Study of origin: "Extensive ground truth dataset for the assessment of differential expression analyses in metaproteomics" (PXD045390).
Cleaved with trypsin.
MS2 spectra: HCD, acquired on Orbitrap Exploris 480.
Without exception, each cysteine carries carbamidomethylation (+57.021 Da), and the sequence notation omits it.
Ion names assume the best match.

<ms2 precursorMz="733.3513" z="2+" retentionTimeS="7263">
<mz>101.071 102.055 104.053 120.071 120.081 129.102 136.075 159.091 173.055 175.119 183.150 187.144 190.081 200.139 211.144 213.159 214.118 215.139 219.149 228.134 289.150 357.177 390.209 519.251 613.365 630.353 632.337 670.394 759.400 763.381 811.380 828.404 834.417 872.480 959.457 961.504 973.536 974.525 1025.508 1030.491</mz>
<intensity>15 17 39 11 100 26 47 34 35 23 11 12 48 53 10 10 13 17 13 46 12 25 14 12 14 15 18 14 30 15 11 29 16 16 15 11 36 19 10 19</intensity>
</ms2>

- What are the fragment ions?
  F immonium 120.081; a2 200.139; y2 190.081; b2 228.134; M immonium 104.053; y2-NH3 173.055; b8 828.404; b3 357.177; b10 1030.491; LT internal 215.139; E immonium 102.055; b9 959.457; VN internal 214.118; y3 289.150; LT-CO internal 187.144; b8-NH3 811.380

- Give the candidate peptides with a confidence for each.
  NIELTAADMAFVNG [99%]

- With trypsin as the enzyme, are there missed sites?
  No missed cleavages.